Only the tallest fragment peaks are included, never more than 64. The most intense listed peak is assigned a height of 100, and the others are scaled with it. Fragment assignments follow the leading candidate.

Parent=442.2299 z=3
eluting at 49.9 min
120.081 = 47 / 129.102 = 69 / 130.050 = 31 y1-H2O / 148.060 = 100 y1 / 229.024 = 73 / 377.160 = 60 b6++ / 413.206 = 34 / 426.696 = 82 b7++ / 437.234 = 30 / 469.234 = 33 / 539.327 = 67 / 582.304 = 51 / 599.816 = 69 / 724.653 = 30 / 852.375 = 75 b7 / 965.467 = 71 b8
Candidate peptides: {"KEHDQDVLVLE": 0.90}
Molecular formula: C57H93N15O21 | Error: +0.6 ppm | Intensity explained: 46% | Backbone bonds with an ion: 4 of 10 | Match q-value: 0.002 | Protein's organism: Homo sapiens | Measured neutral mass: 1323.668 Da

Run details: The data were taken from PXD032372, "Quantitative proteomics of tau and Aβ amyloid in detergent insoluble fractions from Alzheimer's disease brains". Taxon: Homo sapiens. Proteins were proteolysed with Lys-N. How were the spectra acquired? On Orbitrap Eclipse, using HCD.